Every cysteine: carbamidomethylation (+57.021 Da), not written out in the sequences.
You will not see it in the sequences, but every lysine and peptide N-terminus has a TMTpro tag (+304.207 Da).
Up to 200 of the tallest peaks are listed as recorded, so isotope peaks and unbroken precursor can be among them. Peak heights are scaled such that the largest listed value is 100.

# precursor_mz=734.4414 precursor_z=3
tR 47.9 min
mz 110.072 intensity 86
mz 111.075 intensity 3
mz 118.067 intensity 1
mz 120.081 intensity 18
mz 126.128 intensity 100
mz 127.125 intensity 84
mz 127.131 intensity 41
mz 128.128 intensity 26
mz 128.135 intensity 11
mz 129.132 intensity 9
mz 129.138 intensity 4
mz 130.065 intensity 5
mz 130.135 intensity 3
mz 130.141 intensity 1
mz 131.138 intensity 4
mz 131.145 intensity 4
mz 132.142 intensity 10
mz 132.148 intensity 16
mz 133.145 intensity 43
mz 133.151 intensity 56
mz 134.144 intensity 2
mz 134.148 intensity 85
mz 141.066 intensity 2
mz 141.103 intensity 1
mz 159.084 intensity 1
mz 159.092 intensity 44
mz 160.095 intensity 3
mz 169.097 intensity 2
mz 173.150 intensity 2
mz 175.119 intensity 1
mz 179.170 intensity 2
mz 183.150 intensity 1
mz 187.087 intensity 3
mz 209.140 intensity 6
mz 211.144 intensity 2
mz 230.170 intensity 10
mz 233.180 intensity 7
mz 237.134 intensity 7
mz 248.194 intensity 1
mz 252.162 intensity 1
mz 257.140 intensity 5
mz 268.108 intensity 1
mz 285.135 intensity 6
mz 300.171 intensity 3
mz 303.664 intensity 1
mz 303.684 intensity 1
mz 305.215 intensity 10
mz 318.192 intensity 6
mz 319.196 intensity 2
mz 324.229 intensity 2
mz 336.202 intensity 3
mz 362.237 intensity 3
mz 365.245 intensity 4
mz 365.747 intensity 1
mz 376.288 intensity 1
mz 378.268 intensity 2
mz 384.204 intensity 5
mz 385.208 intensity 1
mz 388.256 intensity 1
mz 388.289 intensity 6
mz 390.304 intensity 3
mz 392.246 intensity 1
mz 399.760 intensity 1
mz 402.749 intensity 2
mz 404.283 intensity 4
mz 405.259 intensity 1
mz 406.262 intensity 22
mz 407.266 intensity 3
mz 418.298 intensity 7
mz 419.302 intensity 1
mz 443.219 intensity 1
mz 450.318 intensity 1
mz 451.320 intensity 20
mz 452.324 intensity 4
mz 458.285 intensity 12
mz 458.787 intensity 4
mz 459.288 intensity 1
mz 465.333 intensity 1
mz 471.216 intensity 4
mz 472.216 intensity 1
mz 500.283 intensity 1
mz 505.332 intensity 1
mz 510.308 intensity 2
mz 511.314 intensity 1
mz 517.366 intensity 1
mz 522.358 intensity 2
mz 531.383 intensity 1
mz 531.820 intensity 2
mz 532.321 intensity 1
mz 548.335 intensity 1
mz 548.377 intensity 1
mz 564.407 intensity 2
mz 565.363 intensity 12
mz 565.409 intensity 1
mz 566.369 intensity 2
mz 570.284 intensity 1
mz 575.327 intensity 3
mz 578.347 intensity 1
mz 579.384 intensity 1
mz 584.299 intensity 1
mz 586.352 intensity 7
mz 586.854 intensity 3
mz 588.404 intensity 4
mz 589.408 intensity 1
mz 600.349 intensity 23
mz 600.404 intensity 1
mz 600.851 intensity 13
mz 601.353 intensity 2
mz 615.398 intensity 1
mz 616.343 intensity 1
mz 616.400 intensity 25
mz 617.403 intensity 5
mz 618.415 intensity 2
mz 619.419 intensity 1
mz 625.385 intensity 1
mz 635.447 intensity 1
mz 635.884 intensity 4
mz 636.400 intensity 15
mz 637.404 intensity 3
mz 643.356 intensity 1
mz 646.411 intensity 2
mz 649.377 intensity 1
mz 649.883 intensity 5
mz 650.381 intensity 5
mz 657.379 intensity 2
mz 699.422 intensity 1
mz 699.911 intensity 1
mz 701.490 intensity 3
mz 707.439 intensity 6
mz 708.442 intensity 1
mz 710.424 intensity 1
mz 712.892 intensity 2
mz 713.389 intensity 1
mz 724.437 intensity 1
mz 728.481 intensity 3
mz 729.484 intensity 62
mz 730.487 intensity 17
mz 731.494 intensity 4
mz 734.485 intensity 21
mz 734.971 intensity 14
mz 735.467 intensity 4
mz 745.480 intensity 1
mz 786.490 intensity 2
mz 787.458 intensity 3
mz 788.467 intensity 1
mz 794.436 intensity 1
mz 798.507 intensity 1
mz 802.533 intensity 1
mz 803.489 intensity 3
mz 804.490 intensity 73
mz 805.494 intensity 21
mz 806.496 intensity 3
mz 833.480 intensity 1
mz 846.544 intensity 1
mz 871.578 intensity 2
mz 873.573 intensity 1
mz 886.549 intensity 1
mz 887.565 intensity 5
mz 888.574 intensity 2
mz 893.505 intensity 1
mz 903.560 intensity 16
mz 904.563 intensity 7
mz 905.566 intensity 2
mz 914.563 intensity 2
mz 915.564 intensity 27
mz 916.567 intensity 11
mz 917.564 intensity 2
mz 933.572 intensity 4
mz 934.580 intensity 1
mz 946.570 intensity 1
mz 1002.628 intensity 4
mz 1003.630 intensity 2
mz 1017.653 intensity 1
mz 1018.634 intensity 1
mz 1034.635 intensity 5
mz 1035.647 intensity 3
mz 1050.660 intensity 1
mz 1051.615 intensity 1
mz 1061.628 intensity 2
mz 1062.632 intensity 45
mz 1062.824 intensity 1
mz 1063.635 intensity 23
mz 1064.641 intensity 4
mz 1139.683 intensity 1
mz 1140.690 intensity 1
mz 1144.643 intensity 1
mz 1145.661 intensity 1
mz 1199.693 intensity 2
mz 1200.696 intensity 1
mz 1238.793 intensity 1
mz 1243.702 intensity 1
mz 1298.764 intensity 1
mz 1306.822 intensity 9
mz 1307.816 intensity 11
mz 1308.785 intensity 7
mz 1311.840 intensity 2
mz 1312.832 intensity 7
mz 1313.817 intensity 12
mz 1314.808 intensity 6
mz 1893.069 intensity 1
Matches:
#1 TPIIWFHVVPAANK - 0.99
Elemental formula: C94[13C]14H167N21[15N]4O23; Calculated monoisotopic mass: 2200.3018 Da; Backbone bonds with an ion: 12 of 13; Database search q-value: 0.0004; Source protein: Partitioning defective 3 homolog (PARD3, Q8TEW0); Organism: Homo sapiens; Precursor neutral mass: 2200.302 Da; Stretches of unproven order: P2-I3
Assignments:
| m/z | ion |
|---|---|
| 126.128 | reporter ion |
| 110.072 | Imm-H |
| 134.148 | reporter ion |
| 127.125 | reporter ion |
| 804.490 | y5 |
| 729.484 | b4 |
| 133.151 | reporter ion |
| 1062.632 | b6 |
| 159.092 | Imm-W |
| 133.145 | reporter ion |
| 127.131 | reporter ion |
| 915.564 | b5 |
| 128.128 | reporter ion |
| 616.400 | b3 |
| 1063.635 | b6+i |
| 600.349 | b7²⁺ |
| 406.262 | b1 |
| 805.494 | y5+i |
| 451.320 | y1 |
| 120.081 | Imm-F |
| 730.487 | b4+i |
| 903.560 | y6 |
| 132.148 | reporter ion |
| 636.400 | y3 |
| 600.851 | b7²⁺+i |
| 565.363 | y2 |
| 916.567 | b5+i |
| 128.135 | reporter ion |
| 305.215 | tag ion |
| 132.142 | reporter ion |
| 129.132 | reporter ion |
| 904.563 | y6+i |
| 237.134 | internal HV |
| 707.439 | y4 |
| 209.140 | internal HV-CO |
| 285.135 | internal FH |
| 257.140 | internal FH-CO |
| 384.204 | internal FHV |
| 650.381 | b8²⁺+i |
| 649.883 | b8²⁺ |
| 1034.635 | a6 |
| 617.403 | b3+i |
| 887.565 | a5 |
| 129.138 | reporter ion |
| 471.216 | internal WFH |
| 131.145 | reporter ion |
| 1064.641 | b6+2i |
| 452.324 | y1+i |
| 131.138 | reporter ion |
| 588.404 | a3 |
| 731.494 | b4+2i |
| 1002.628 | y7 |
| 336.202 | internal HVV |
| 701.490 | a4 |
| 111.075 | Imm-H+i |
| 160.095 | Imm-W+i |
| 806.496 | y5+2i |
| 130.135 | reporter ion |
| 787.458 | y5-NH3 |
| 637.404 | y3+i |
| 300.171 | internal IW |
| 407.266 | b1+i |
| 601.353 | b7²⁺+2i |
| 169.097 | internal PA |
| 1199.693 | b7 |
| 402.749 | y5²⁺ |
| 905.566 | y6+2i |
| 888.574 | a5+i |
| 211.144 | internal PI |
| 566.369 | y2+i |
| 917.564 | b5+2i |
| 1003.630 | y7+i |
| 657.379 | internal PIIWF |
| 134.144 | reporter ion |
| 324.229 | internal PII |
| 510.308 | internal PIIW |
| 378.268 | a1 |
| 1200.696 | b7+i |
| 788.467 | y5-NH3+i |
| 130.141 | reporter ion |
| 1298.764 | b8 |
| 708.442 | y4+i |
| 1139.683 | y8 |
| 794.436 | internal PIIWFH |
| 141.103 | internal PA-CO |
| 570.284 | internal WFHV |
| 589.408 | a3+i |
| 584.299 | internal IWFH |
| 548.335 | y2-NH3 |
| 699.422 | b9²⁺ |
| 1140.690 | y8+i |
| 385.208 | internal FHV+i |
| 183.150 | internal PI-CO |
| 472.216 | internal WFH+i |
| 511.314 | internal PIIW+i |

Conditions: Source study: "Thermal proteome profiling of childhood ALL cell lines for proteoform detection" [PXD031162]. Sample source (organism): Homo sapiens. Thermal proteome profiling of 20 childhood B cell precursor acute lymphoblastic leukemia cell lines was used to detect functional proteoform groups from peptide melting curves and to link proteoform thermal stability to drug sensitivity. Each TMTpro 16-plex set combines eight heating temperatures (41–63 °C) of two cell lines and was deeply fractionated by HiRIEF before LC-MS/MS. Sample conditions: material: cells; health: childhood B cell precursor acute lymphoblastic leukemia; extract: soluble protein after heat treatment; fraction: 56. The proteins were cleaved with trypsin. Run on Q Exactive HF, fragmented with HCD.